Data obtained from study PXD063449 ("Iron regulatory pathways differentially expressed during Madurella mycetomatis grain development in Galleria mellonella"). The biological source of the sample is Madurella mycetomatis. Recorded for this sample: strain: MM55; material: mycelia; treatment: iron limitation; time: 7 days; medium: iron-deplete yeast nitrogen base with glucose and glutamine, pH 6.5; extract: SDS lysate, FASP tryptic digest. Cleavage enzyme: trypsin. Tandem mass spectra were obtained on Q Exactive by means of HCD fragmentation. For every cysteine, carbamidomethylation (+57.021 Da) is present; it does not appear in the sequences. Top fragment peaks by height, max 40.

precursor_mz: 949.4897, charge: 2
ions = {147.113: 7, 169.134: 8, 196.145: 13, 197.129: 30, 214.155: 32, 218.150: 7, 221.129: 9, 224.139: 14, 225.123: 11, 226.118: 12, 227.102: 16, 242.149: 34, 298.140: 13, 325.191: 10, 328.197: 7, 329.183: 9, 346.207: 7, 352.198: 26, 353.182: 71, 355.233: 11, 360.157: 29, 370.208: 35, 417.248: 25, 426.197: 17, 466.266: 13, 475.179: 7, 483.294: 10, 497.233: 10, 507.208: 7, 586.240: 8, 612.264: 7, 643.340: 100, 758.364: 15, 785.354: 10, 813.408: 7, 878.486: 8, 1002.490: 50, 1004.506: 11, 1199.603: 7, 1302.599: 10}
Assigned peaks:
  147.11 y1 +K
  218.15 y2 +A
  346.21 y3 +Q
  417.25 y4 +A
  643.34 y6 +PE
  758.36 y7 +D
  1002.49 y9 +PF
  1302.60 y12 +NAD
  242.15 b2 +QI
  370.21 b3 +Q
  483.29 b4 +L
  328.20 y3-H2O
  329.18 y3-NH3
  224.14 b2-H2O
  225.12 b2-NH3
  352.20 b3-H2O
  353.18 b3-NH3
  466.27 b4-NH3
  214.16 a2
  227.10 internal PE
  298.14 internal PEA
  355.23 internal IQL
  360.16 internal DPF
  426.20 internal PEAQ
  497.23 internal PEAQA
Candidates, best first:
#1 QIQLLNADPFDPEAQAK	0.99
Mods: none; Molecular formula: C84H132N22O28; Calculated monoisotopic mass: 1896.9581 Da; Matched intensity: 79%; Cleavages seen: 11 of 16; Protein: DNA damage-inducible protein 1 (MMYC01_205554, A0A175W132); Residues: 142-158; Organism: Madurella mycetomatis; Precursor neutral mass: 1896.965 Da; Order not shown by the fragments: Q1-I2, N6-D8, P9-F10, P12-E13